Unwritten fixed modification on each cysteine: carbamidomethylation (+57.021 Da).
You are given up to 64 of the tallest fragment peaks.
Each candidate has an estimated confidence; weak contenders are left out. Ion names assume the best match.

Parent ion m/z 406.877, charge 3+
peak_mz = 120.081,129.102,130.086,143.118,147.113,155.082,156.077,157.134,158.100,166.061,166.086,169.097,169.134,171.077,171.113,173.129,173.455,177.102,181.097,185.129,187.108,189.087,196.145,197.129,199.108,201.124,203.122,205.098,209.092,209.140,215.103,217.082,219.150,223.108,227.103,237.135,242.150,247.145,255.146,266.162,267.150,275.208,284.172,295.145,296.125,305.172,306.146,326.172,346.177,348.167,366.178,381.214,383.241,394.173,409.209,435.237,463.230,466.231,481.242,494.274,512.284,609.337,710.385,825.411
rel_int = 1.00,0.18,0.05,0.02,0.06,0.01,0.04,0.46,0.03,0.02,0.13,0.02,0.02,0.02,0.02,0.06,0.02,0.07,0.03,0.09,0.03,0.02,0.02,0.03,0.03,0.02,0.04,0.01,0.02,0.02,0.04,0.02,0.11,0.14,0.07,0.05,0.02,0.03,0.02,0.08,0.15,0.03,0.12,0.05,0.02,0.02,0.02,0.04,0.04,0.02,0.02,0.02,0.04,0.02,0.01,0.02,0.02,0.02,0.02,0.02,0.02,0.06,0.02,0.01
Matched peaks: 147.113 [y1 +K] | 284.172 [y2 +H] | 383.241 [y3 +V] | 512.284 [y4 +E] | 609.337 [y5 +P] | 305.172 [y5++] | 710.385 [y6 +T] | 825.411 [y7 +D] | 295.145 [b2 +FF] | 129.102 [y1-H2O] | 130.086 [y1-NH3] | 266.162 [y2-H2O] | 494.274 [y4-H2O] | 267.150 [a2] | 171.113 [internal TP-CO] | 181.097 [internal TP-H2O] | 187.108 [internal VD-CO] | 189.087 [internal DT-CO] | 199.108 [internal TP] | 209.092 [internal PE-H2O] | 209.140 [internal VH-CO] | 215.103 [internal VD] | 217.082 [internal DT] | 219.150 [internal FV-CO] | 227.103 [internal PE] | 237.135 [internal VH] | 247.145 [internal FV] | 326.172 [internal PEV] | 348.167 [internal EVH-H2O] | 366.178 [internal EVH] | 463.230 [internal PEVH] | 120.081 [immonium F]
Best match: FFVDTPEVHK (0.99)
Modified residues: none
Chemical formula: C58H83N13O16
Theoretical neutral mass: 1217.6081 Da
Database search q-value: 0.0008
Taxon: Fusobacterium nucleatum
Stretches of unproven order: none

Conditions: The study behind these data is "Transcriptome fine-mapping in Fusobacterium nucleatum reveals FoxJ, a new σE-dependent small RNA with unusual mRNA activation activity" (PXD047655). The sample derives from Fusobacterium nucleatum subsp. nucleatum ATCC 23726. Sample details: strain: ATCC 23726; material: cells; genome: NZ_CP028109.1. The digestion used trypsin. Spectra from Orbitrap Fusion, fragmentation method HCD.